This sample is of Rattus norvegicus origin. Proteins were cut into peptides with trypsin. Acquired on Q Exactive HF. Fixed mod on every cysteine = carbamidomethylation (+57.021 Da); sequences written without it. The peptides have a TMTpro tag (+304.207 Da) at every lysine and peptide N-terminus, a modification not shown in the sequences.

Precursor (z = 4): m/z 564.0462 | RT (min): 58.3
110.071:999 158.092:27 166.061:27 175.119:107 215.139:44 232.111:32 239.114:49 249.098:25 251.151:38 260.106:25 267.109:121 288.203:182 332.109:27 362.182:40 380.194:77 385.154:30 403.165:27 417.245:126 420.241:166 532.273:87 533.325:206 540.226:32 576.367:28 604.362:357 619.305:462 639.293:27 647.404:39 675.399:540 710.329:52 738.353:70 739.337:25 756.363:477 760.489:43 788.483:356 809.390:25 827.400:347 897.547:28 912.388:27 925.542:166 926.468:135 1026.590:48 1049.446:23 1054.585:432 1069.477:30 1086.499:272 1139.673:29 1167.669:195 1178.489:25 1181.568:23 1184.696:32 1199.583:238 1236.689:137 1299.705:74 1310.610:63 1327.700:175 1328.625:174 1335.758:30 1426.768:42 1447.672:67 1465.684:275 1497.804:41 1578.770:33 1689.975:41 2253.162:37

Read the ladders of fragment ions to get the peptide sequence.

Precursor (4+) at m/z 564.0462: neutral mass 2252.156 Da.

y ions, from the C-terminus, starting at water plus a proton (19.018):
y1 175.119: +156.101 = R
y2 288.203: +113.084 = L/I
y3 417.245: +129.042 = E
y4 532.273: +115.028 = D
y5 619.305: +87.032 = S
y6 756.363: +137.058 = H
y7 827.400: +71.037 = A
y8 926.468: +99.068 = V
y9 1086.499: +160.031 = C(+57.02)
y10 1199.583: +113.084 = L/I
y11 1328.625: +129.042 = E
y12 1465.684: +137.059 = H
y13 1578.770: +113.086 = L/I
From the last y ion up to MH+: 674.39 = a gap, left open

The b ladder begins at 1.007 (a proton) and is read from the N-terminus:
b1 420.241: +419.234 = D with the terminal +304.21
b2 533.325: +113.084 = L/I
b3 604.362: +71.037 = A
b4 675.399: +71.037 = A
b5 788.483: +113.084 = L/I
b6 925.542: +137.059 = H
b7 1054.585: +129.043 = E
b8 1167.669: +113.084 = L/I
b9 1327.700: +160.031 = C(+57.02)
b10 1426.768: +99.068 = V
b11 1497.804: +71.036 = A

The match is the peptide DLAALHEICVAHSDELR. Its calculated mass is 2252.154 Da. Note that the steps do not separate L from I.

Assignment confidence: confident
Peak assignments: 110.071 [immonium H] | 158.092 [y_1-17] | 175.119 [y_1] | 232.111 [internal-CV-28] | 239.114 [internal-HE-28] | 249.098 [internal-HE-18] | 251.151 [internal-LH] | 260.106 [internal-CV] | 267.109 [internal-HE] | 288.203 [y_2] | 332.109 [internal-SDE] | 362.182 [internal-LHE-18] | 380.194 [internal-LHE] | 385.154 [internal-EIC-18] | 403.165 [internal-EIC] | 417.245 [y_3] | 420.241 [b_1] | 532.273 [y_4] | 533.325 [b_2] | 540.226 [internal-HEIC] | 576.367 [a_3] | 604.362 [b_3] | 619.305 [y_5] | 647.404 [a_4] | 675.399 [b_4] | 738.353 [y_6-18] | 739.337 [y_6-17] | 756.363 [y_6] | 760.489 [a_5] | 788.483 [b_5] | 809.390 [y_7-18] | 827.400 [y_7] | 897.547 [a_6] | 925.542 [b_6] | 926.468 [y_8] | 1026.590 [a_7] | 1054.585 [b_7] | 1069.477 [y_9-17] | 1086.499 [y_9] | 1139.673 [a_8] | 1167.669 [b_8] | 1181.568 [y_10-18] | 1199.583 [y_10] | 1299.705 [a_9] | 1310.610 [y_11-18] | 1327.700 [b_9] | 1328.625 [y_11] | 1426.768 [b_10] | 1447.672 [y_12-18] | 1465.684 [y_12] | 1497.804 [b_11] | 1578.770 [y_13] | 2253.162 [p]